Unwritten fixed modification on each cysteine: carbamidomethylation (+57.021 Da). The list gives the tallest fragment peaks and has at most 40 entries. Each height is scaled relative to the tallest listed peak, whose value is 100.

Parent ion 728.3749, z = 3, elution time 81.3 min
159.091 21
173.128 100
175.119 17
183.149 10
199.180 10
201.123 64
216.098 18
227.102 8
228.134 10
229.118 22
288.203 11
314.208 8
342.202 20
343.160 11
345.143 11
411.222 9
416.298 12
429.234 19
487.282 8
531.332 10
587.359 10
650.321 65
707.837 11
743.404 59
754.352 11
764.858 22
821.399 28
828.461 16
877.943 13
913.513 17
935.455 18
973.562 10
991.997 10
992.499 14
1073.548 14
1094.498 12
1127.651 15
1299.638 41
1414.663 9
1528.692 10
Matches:
1. SILDIINDPECGLPDDKLR (99%)
Mods: only the fixed ones
Chemical formula: C93H155N25O33S
Monoisotopic mass: 2182.0940 Da
Precursor error: +4.1 ppm
Explained intensity: 79%
Backbone bonds with an ion: 13 of 18
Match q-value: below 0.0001
Source protein: Protein sly1 homolog (A0A7M7PYG7)
Protein's organism: Nasonia vitripennis
Observed mass: 2182.103 Da
Order taken from the database: S1-I2, P9-E10, G12-L13, P14-D16
Fragment ions: 175.12: y1, 288.20: y2, 416.30: y3, 743.40: y6, 913.51: y8, 1073.55: y9, 1299.64: y11, 650.32: y11^2+, 1414.66: y12, 707.84: y12^2+, 764.86: y13^2+, 821.40: y14^2+, 877.94: y15^2+, 935.46: y16^2+, 992.00: y17^2+, 201.12: b2, 314.21: b3, 429.23: b4, 411.22: b4-18, 173.13: a2, 227.10: internal-PE, 228.13: internal-IN, 229.12: internal-LD, 342.20: internal-ILD, 343.16: internal-IND, 992.50: y17^2+ M+1

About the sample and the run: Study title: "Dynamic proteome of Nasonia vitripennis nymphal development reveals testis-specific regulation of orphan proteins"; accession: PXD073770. Taxonomy: Nasonia vitripennis. Digestion of the proteins employed trypsin. Measurements were performed with Q Exactive HF as the instrument.